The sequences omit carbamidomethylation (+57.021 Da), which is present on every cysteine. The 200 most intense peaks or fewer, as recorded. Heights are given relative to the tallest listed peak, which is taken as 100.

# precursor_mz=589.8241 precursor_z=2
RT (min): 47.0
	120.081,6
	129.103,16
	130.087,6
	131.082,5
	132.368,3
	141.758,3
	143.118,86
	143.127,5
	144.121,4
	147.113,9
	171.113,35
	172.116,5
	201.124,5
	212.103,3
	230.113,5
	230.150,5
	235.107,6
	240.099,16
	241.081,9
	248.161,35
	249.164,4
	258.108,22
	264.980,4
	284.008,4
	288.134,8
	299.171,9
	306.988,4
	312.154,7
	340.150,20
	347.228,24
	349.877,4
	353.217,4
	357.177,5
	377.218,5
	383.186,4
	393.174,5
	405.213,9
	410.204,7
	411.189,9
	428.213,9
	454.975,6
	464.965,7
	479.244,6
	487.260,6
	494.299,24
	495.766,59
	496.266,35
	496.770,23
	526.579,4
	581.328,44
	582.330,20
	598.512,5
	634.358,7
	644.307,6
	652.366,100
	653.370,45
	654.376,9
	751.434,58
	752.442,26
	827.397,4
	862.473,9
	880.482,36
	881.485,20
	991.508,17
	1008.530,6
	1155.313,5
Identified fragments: 147.113 is y1 +K; 248.161 is y2 +T; 347.228 is y3 +V; 494.299 is y4 +F; 581.328 is y5 +S; 652.366 is y6 +A; 751.434 is y7 +V; 880.482 is y8 +E; 1008.530 is y9 +Q; 171.113 is b2 +GL; 299.171 is b3 +Q; 428.213 is b4 +E; 129.103 is y1-H2O; 130.087 is y1-NH3; 230.150 is y2-H2O; 634.358 is y6-H2O; 862.473 is y8-H2O; 991.508 is y9-NH3; 495.766 is y9-H2O++; 410.204 is b4-H2O; 411.189 is b4-NH3; 143.118 is a2; 201.124 is VT internal; 230.113 is QE-CO internal; 235.107 is SF internal; 240.099 is QE-H2O internal; 258.108 is QE internal; 357.177 is QEV internal; 405.213 is VASF internal; 120.081 is immonium F; 144.121 is a2 isotope; 172.116 is b2 isotope; 249.164 is y2 isotope; 496.266 is y9-H2O++ isotope; 496.770 is y9-H2O++ 2nd isotope; 582.330 is y5 isotope; 653.370 is y6 isotope; 654.376 is y6 2nd isotope; 752.442 is y7 isotope; 881.485 is y8 isotope
Best hit: GLQEVASFVTK - 0.99
Monoisotopic mass: 1177.6343 Da | Explained intensity: 86% | Backbone bonds with an ion: 9 of 10 | From protein: Thiamine-triphosphatase (THTPA, Q9BU02) | Protein positions: 114-124 | Observed mass: 1177.634 Da

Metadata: The sample was prepared from Homo sapiens. Fragmentation was done with HCD.